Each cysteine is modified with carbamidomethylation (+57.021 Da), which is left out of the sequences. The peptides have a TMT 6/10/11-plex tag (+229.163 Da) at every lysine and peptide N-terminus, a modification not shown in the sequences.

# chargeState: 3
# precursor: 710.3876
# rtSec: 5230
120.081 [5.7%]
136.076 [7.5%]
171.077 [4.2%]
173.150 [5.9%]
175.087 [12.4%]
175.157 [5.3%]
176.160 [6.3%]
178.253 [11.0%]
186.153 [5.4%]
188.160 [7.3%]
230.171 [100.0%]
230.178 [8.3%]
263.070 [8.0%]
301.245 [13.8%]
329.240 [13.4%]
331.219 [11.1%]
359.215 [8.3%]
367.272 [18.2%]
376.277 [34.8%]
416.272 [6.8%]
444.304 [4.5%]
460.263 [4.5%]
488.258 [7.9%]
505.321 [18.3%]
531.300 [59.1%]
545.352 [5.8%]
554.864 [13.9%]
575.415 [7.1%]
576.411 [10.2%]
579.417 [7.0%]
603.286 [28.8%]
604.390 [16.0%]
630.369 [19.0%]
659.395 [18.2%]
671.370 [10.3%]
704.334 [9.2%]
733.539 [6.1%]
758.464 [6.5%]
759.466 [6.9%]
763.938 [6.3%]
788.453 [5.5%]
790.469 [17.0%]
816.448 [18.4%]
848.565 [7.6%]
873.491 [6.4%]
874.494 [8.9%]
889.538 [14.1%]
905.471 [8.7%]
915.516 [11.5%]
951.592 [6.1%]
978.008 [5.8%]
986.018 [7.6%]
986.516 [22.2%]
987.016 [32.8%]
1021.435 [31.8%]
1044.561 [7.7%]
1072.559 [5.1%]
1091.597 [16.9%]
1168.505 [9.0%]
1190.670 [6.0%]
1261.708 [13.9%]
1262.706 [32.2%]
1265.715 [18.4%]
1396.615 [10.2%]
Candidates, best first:
1. EEDTW(ox)DFIDKK: moderate, 75%
Neutral mass: 2128.141 Da
Annotated peaks: 376.28 is y1 | 733.54 is y2 | 367.27 is y2++ | 848.57 is y3 | 554.86 is y5++ | 763.94 is y8++ | 359.22 is b1 | 488.26 is b2 | 603.29 is b3 | 704.33 is b4 | 1021.44 is b6 | 1168.51 is b7 | 1396.62 is b9 | 416.27 is y3-NH3++ | 331.22 is a1 | 460.26 is a2 | 120.08 is imm F | 230.17 is tag ion

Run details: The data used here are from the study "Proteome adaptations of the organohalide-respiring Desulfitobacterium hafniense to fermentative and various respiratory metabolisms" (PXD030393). The origin of the sample is Desulfitobacterium hafniense DCB-2. Recorded for this sample: strain: DCB-2; material: cells; extract: OFF-Gel peptide fraction; fraction: 01. The peptides come from proteins digested with trypsin. The mass spectrometer used was Orbitrap Fusion Lumos, with HCD as the fragmentation method.